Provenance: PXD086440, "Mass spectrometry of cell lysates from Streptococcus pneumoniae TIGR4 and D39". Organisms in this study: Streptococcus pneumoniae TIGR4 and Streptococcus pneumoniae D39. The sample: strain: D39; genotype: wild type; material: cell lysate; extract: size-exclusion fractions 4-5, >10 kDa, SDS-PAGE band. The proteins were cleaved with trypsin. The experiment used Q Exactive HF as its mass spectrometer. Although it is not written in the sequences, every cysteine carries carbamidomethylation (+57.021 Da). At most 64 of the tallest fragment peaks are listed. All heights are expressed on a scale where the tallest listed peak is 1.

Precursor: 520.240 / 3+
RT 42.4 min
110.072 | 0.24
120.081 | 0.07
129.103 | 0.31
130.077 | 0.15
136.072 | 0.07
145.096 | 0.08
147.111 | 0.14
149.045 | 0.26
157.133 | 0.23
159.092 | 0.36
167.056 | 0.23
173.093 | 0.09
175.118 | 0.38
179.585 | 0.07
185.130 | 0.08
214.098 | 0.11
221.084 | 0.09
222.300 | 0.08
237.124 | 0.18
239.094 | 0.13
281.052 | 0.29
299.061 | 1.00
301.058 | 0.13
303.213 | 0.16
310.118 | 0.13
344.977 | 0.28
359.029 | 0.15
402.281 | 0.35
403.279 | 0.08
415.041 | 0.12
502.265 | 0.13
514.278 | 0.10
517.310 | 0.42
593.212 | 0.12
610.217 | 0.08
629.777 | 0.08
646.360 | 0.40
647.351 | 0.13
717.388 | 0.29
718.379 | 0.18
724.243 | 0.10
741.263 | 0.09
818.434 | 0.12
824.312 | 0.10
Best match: WNHGDMTAEDVKR
Estimated confidence: secure, 99%
Modifications: none
Molecular formula: C65H99N21O22S
Theoretical neutral mass: 1557.6994 Da
Intensity explained: 31%
Cleavages seen: 6 of 12
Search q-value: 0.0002
Protein: Dihydroxy-acid dehydratase (ilvD, Q04I44)
Protein positions: 173-185
Observed mass: 1557.698 Da
Explained peaks: 110.072 imm(H), 159.092 imm(W), 175.118 y1, 303.213 y2, 402.281 y3, 517.310 y4, 593.212 b5-17, 717.388 y6, 724.243 b6-17, 818.434 y7, 824.312 b7-18